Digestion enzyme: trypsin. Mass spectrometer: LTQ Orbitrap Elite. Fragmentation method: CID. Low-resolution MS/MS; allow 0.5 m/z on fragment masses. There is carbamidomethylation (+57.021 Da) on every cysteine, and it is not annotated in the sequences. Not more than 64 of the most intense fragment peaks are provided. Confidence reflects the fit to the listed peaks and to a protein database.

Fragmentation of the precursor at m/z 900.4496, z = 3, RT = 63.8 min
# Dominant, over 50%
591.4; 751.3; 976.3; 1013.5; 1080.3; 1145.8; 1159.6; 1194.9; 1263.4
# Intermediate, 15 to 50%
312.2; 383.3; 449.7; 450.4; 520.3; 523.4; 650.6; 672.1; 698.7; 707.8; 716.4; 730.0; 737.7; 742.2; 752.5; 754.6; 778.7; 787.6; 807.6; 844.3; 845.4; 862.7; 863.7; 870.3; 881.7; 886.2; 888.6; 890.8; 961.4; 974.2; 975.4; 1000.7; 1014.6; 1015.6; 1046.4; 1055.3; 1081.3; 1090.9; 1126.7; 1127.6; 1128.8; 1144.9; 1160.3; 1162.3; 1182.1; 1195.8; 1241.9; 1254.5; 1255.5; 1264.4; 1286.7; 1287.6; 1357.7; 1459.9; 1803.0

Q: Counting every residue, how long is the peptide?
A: Residue count: 24.

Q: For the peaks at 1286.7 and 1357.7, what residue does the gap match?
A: Observed difference: 71.0. Matching residue: alanine (A). Residue mass: 71.0.

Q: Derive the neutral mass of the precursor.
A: 2698.327 Da = 3 × (m/z − 1.00728).

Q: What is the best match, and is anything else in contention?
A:
* LGLKEGRPFSGVTACLDFCAHAHR	confident, 99%

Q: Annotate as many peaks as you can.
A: 1013.5: y8, 1194.9: b22++, 1080.3: y19++, 591.4: y5, 751.3: y6, 1263.4: b23++, 1014.6: y8 13C, 787.6: b15++, 1126.7: y9, 844.3: b16++, 520.3: y4, 730.0: y12++, 449.7: y7++, 1127.6: y9 13C, 1090.9: b20++, 672.1: b13++, 383.3: y3, 1144.9: y20++, 862.7: y23+++, 1055.3: b19++, 1357.7: y11, 1286.7: y10, 312.2: y2, 752.5: y6 13C, 523.4: b5-H2O, 707.8: b14++, 650.6: b18+++, 754.6: b7, 698.7: b14-H2O++

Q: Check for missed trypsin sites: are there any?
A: Total missed: 1 (after K4).

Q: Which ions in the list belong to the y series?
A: y2, y3, y4, y5, y6, y7, y8, y9, y10, y11, y12, y19, y20 and y23.

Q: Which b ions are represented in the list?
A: b7, b13, b14, b15, b16, b18, b19, b20, b22 and b23.